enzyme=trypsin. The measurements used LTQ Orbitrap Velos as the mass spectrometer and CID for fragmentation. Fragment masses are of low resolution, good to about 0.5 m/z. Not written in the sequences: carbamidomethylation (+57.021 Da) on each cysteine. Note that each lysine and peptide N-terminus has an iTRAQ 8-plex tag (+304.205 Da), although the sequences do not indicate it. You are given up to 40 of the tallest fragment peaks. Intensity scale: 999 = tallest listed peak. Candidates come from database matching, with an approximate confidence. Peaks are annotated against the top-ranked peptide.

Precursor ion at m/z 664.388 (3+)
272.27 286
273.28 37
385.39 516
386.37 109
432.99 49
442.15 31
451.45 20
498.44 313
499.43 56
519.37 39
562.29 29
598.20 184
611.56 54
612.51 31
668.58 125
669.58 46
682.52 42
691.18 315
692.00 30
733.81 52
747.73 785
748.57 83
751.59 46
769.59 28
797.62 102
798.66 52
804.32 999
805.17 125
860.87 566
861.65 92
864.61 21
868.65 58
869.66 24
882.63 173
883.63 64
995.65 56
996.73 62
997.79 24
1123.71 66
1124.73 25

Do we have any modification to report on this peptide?
Modifications to report: none.

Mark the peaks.
272.27	y2 +PR
385.39	y3 +L
498.44	y4 +L
611.56	y5 +I
668.58	y6 +G
797.62	y7 +E
868.65	y8 +A
996.73	y9 +Q
519.37	b2 +DV
682.52	b3 +Y
769.59	b4 +S
882.63	b5 +I
995.65	b6 +L
1123.71	b7 +Q
598.20	b8^2 +A
691.18	b10^2 +EG
747.73	b11^2 +I
804.32	b12^2 +L
860.87	b13^2 +L
751.59	b4-H2O
864.61	b5-H2O
386.37	y3 isotope
499.43	y4 isotope
669.58	y6 isotope
798.66	y7 isotope
869.66	y8 isotope
883.63	b5 isotope
997.79	y9 isotope
1124.73	b7 isotope

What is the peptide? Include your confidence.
{"DVYSILQAEGILLPR": "99%"}